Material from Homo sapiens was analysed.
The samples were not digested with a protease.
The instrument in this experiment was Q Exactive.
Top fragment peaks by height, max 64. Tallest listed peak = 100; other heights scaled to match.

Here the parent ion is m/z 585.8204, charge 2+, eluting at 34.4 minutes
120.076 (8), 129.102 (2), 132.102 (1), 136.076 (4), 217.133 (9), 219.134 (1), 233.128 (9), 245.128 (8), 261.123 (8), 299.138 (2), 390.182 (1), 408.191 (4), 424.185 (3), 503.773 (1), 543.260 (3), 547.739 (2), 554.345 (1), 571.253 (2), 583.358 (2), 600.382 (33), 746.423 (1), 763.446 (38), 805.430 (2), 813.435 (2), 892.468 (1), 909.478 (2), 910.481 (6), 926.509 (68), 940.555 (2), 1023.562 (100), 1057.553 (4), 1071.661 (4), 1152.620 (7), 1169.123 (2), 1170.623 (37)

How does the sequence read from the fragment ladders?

The precursor's neutral mass is 1169.626 Da, given m/z 585.8204 and charge 2+.

Beginning at water plus a proton (19.018), read the y ions from the C-terminus:
y1 132.102: +113.084 = L/I
y2 219.134: +87.032 = S
y? 600.382: +381.248 = residues left unassigned
y? 763.446: +163.064 = Y
y? 926.509: +163.063 = Y
y? 1023.562: +97.053 = P
Step from the final y ion to the whole peptide (MH+): 147.07 = F

The b ladder begins at 1.007 (a proton) and is read from the N-terminus:
b2 245.128: +244.121 = possibly F + P, or L/I + M
b3 408.191: +163.063 = Y
b4 571.253: +163.062 = Y

That gives FPYY[381.248]SL; these steps do not settle the rest. L = Leu or Ile.

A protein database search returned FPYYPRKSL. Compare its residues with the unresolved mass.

The gap of 381.248 is PRK, calculated 381.249.
Its calculated mass is 1169.623 Da, and the precursor gives 1169.626.

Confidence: high, 99%
Ion assignments:
m/z 132.102: y1
m/z 136.076: Y immonium
m/z 217.133: a2
m/z 219.134: y2
m/z 233.128: int. PY-CO
m/z 245.128: b2
m/z 261.123: int. PY
m/z 390.182: b3-H2O
m/z 408.191: b3
m/z 424.185: int. PYY
m/z 503.773: y8-NH3++
m/z 543.260: a4
m/z 571.253: b4
m/z 583.358: y5-NH3
m/z 600.382: y5
m/z 746.423: y6-NH3
m/z 763.446: y6
m/z 805.430: int. PYYPRK
m/z 909.478: y7-NH3
m/z 926.509: y7
m/z 1023.562: y8
m/z 1170.623: parent